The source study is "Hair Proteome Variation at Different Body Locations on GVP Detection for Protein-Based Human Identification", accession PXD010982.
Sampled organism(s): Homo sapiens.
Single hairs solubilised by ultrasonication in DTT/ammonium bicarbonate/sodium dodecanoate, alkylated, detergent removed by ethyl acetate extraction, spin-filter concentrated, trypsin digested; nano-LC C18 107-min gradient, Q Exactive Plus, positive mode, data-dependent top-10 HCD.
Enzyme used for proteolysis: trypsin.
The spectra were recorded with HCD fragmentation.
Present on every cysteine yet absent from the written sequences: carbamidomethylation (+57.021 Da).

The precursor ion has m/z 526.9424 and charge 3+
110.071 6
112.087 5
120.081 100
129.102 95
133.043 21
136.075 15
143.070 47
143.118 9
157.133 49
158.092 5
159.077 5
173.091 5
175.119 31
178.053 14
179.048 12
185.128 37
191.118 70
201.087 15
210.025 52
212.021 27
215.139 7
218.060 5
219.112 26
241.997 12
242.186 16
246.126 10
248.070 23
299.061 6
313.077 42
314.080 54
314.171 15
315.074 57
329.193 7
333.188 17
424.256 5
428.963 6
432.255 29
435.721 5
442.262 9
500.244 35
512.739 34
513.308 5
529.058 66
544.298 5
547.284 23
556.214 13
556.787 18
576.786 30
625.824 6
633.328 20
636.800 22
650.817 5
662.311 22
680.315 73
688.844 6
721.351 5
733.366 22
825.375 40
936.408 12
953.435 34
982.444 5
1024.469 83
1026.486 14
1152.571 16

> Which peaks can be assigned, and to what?
y_1+	175.119
y_3+	333.188
y_4+	432.255
y_5+	547.284
y_6+	662.311
y_7+	825.375
y_8+	953.435
y_9+	1024.469
y_9++	512.739
y_10+	1152.571
y_10++	576.786
y_11++	633.328
y_13++	733.366
b_2+	185.128
b_3+	314.171
y_1-NH3+	158.092
y_8-NH3+	936.408
y_12-H2O++	688.844
a_2+	157.133
R-NH3 immonium	112.087
Y immonium	136.075

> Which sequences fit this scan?
IAEIKAQYDDVASR
Confidence: secure
Alternatives: none

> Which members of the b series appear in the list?
b2 and b3.